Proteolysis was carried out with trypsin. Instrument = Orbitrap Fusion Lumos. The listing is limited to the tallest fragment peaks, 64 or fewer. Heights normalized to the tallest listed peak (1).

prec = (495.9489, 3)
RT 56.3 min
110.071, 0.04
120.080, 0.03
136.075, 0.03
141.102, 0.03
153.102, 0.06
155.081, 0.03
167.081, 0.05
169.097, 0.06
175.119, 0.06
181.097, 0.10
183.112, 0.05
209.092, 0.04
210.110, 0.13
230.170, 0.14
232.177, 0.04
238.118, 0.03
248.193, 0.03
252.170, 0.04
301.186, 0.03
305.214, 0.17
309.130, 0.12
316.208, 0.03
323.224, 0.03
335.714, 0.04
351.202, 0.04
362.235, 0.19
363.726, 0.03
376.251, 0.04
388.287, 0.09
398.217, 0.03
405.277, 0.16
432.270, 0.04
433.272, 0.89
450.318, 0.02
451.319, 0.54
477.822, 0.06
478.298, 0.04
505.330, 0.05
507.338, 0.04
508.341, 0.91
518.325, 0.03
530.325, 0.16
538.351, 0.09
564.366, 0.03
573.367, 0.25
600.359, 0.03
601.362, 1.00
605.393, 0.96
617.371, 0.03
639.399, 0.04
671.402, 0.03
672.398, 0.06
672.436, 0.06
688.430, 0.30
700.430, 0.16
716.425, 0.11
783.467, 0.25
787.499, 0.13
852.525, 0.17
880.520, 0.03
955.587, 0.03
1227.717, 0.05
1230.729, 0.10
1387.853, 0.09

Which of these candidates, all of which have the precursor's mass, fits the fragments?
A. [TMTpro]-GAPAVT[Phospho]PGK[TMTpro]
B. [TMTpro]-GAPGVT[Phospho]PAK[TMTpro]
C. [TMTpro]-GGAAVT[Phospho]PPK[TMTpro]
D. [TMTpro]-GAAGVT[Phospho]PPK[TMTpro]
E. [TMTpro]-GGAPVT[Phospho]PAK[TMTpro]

Option: A; peptide: [TMTpro]-GAPAVT[Phospho]PGK[TMTpro]. Matched b and y ions by option: 8 for A, 4 for B, 2 for C, 3 for D and 2 for E.

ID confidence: 99%
Peak annotations:
141.102  int(AP-CO)
155.081  int(PG)
169.097  int(AP)
305.214  cleaved tag
362.235  b1
405.277  a2
433.272  b2
451.319  y1
478.298  y7-H3PO4++
508.341  y2
530.325  b3
573.367  a4
601.362  b4
605.393  y3
672.436  a5
688.430  y4-H3PO4
700.430  b5
783.467  b6-H3PO4
787.499  y5-H3PO4
880.520  b7-H3PO4
955.587  y7-H3PO4